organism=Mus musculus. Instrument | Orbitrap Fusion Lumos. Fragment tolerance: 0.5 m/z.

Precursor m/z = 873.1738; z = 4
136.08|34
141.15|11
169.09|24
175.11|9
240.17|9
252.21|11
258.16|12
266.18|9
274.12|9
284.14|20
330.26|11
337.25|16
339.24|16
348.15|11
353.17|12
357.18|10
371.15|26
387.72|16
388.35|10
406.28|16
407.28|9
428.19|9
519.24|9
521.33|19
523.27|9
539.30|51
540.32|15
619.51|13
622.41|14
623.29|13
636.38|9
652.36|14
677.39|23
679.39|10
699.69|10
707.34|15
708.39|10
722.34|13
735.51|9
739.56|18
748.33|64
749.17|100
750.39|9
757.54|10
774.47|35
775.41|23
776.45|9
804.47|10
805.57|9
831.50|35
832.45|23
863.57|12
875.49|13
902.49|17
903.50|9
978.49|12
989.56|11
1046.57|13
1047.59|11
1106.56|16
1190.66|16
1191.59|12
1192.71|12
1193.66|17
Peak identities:
* 175.11 = y_1 +R
* 523.27 = y_5
* 677.39 = y_7 +PG
* 774.47 = y_8 +P
* 387.72 = y_8++
* 831.50 = y_9 +G
* 902.49 = y_10 +A
* 989.56 = y_11 +S
* 748.33 = y_17++
* 258.16 = b_2 +EQ
* 357.18 = b_3 +V
* 240.17 = b_2-H2O
* 539.30 = b_5-H2O
* 636.38 = b_6-H2O
* 804.47 = b_8-H2O
* 875.49 = b_9-H2O
* 1190.66 = b_12-H2O
* 339.24 = b_3-H2O or y_7++
* 1046.57 = y_12 or b_21++
* 540.32 = b_5-H2O M+1
* 903.50 = y_10 M+1
* 1191.59 = b_12-H2O M+1
Best match: EQVVTPPAASDIPADS[Phospho]PAPAPPGPTGSAGPPGPPGPR
Match confidence: tentative
Close rivals: EQVVT[Phospho]PPAASDIPADSPAPAPPGPTGSAGPPGPPGPR - doubtful
Protein: SH3-containing GRB2-like protein 3-interacting protein 1 (Sgip1, Q8VD37)
Protein positions: 331-367
Protein's organism: Mus musculus
Observed mass: 3488.666 Da